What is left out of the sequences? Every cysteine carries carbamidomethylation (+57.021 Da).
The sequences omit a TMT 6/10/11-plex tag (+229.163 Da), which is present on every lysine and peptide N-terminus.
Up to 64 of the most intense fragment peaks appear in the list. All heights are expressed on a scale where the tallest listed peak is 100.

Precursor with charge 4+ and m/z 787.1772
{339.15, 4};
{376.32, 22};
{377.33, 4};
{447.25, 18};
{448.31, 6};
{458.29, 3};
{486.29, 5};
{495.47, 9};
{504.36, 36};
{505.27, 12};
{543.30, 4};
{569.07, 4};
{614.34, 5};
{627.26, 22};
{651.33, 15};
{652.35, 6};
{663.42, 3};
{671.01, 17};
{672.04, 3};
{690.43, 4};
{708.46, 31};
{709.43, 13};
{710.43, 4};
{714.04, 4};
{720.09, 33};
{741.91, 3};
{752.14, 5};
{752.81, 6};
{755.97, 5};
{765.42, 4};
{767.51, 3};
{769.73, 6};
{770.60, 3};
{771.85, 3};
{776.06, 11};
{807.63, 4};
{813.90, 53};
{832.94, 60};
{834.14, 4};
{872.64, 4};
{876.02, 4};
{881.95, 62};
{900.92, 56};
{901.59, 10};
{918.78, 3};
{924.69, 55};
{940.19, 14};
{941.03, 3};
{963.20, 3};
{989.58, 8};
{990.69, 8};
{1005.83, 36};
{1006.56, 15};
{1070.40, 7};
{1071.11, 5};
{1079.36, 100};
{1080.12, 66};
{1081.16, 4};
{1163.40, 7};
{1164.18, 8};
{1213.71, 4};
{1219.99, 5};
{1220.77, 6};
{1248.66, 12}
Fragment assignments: {"y1 +K": 376.32, "y2 +A": 447.25, "y3 +G": 504.36, "y4 +F": 651.33, "y5 +G": 708.46, "y8 +PAL": 989.58, "y8++": 495.47, "b13++": 940.19, "b14++ +M": 1005.83, "b15++ +F": 1079.36, "y3-H2O": 486.29, "y5-H2O": 690.43, "y1 isotope": 377.33, "y2 isotope": 448.31, "y3 isotope": 505.27, "y4 isotope": 652.35, "y5 isotope": 709.43}
Assignment: AVGEIVQDYDSDKMFPALGFGAK (confidence 90%)
Calculated monoisotopic mass: 3144.6774 Da
Precursor mass error: +0.7 ppm
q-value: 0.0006
Taxon: Homo sapiens
Order taken from the database: A1-K13, P16-L18

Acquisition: The sample was obtained from Homo sapiens. Conditions of this sample: fraction: 18. Protein cleavage by trypsin. Instrument used: Orbitrap Fusion Lumos. Fragmentation used: CID. Fragment tolerance: 0.5 m/z.